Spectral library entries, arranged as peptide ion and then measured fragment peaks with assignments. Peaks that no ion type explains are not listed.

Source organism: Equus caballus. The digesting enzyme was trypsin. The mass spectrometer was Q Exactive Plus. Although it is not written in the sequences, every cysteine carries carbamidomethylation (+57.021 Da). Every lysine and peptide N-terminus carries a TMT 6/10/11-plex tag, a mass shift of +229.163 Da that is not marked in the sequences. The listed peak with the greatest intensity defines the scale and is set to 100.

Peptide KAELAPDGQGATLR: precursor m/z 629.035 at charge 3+
mass=158.093, height=7 = y_1-17
mass=175.119, height=41 = y_1
mass=185.092, height=5 = int(PD-28)
mass=213.088, height=9 = int(PD)
mass=230.170, height=37 = intact tag
mass=271.176, height=8 = y_2-17
mass=288.202, height=5 = y_2
mass=294.218, height=11 = b_1(2+)
mass=329.737, height=8 = b_2(2+)
mass=394.257, height=100 = b_3(2+)
mass=398.168, height=7 = int(PDGQ)
mass=450.799, height=50 = b_4(2+)
mass=457.738, height=13 = y_9(2+)
mass=486.318, height=59 = b_5(2+)
mass=493.252, height=5 = y_10(2+)
mass=517.310, height=12 = y_5
mass=592.358, height=30 = b_7(2+)
mass=620.867, height=6 = b_8(2+)
mass=623.028, height=6 = precursor-18(3+)
mass=684.894, height=7 = b_9(2+)
mass=702.388, height=63 = y_7
mass=713.405, height=12 = b_10(2+)
mass=748.929, height=5 = b_11(2+)
mass=787.507, height=13 = b_3
mass=790.446, height=5 = b_12-18(2+)
mass=900.595, height=9 = b_4
mass=914.468, height=50 = y_9
mass=971.629, height=11 = b_5
mass=985.508, height=17 = y_10
mass=1098.590, height=11 = y_11
mass=1298.676, height=6 = y_13
Confidence: 99%

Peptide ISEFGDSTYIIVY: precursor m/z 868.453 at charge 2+
mass=120.081, height=37 = imm. F
mass=136.076, height=100 = imm. Y
mass=182.080, height=5 = y_1
mass=230.170, height=64 = intact tag
mass=343.252, height=14 = b_1
mass=559.329, height=16 = b_3
mass=706.392, height=6 = b_4
mass=763.417, height=7 = b_5
mass=878.442, height=21 = b_6
mass=947.458, height=4 = b_7-18
mass=965.471, height=5 = b_7
mass=1038.526, height=6 = a_8
mass=1048.514, height=26 = b_8-18
mass=1066.527, height=26 = b_8
mass=1211.556, height=7 = b_9-18
mass=1229.599, height=22 = b_9
mass=1342.653, height=7 = b_10
Confidence: 99%

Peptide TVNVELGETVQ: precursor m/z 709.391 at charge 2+
mass=101.071, height=4 = imm. Q
mass=102.055, height=14 = imm. E
mass=147.076, height=43 = y_1
mass=229.118, height=3 = y_2-17
mass=230.170, height=100 = intact tag
mass=246.144, height=9 = y_2
mass=270.108, height=18 = int(GET-18)
mass=288.119, height=5 = int(GET)
mass=300.155, height=3 = int(ELG)
mass=331.216, height=9 = b_1
mass=430.286, height=10 = b_2
mass=544.328, height=23 = b_3
mass=615.401, height=8 = a_4
mass=643.397, height=21 = b_4
mass=772.438, height=55 = b_5
mass=885.523, height=18 = b_6
mass=942.545, height=12 = b_7
mass=1071.585, height=11 = b_8
mass=1154.625, height=9 = b_9-18
mass=1172.628, height=5 = b_9
Confidence: 99%

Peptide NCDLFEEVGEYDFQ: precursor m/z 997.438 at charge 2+
mass=101.071, height=9 = imm. Q
mass=102.055, height=28 = imm. E
mass=120.081, height=100 = imm. F
mass=136.075, height=60 = imm. Y
mass=147.076, height=72 = y_1
mass=157.096, height=6 = int(VG)
mass=159.077, height=8 = int(GE-28)
mass=187.071, height=22 = int(GE)
mass=230.170, height=58 = intact tag
mass=251.102, height=8 = int(YD-28)
mass=259.093, height=14 = int(EE)
mass=277.118, height=18 = y_2-17
mass=279.097, height=15 = int(YD)
mass=294.144, height=36 = y_2
mass=344.210, height=11 = b_1
mass=465.159, height=6 = int(GEYD)
mass=619.270, height=70 = b_3
mass=732.352, height=59 = b_4
mass=851.428, height=7 = a_5
mass=879.421, height=40 = b_5
mass=980.472, height=12 = a_6
mass=1008.461, height=44 = b_6
mass=1109.510, height=13 = a_7
mass=1137.509, height=61 = b_7
mass=1236.558, height=18 = b_8
mass=1293.586, height=9 = b_9
Confidence: 99%

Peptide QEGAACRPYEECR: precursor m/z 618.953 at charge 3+
mass=102.056, height=9 = imm. E
mass=112.087, height=21 = imm. R-17
mass=133.043, height=22 = imm. C(cam)
mass=158.092, height=14 = y_1-17
mass=175.119, height=30 = y_1
mass=230.170, height=100 = intact tag
mass=318.125, height=7 = y_2-17
mass=335.149, height=40 = y_2
mass=358.228, height=13 = b_1
mass=464.191, height=11 = y_3
mass=487.273, height=8 = b_2
mass=501.751, height=16 = b_7(2+)
mass=544.293, height=17 = b_3
mass=593.236, height=7 = y_4
mass=615.329, height=26 = b_4
mass=684.797, height=8 = y_11(2+)
mass=686.370, height=18 = b_5
mass=696.339, height=16 = b_10(2+)
mass=756.295, height=8 = y_5
mass=760.855, height=15 = b_11(2+)
mass=853.344, height=37 = y_6
Confidence: 99%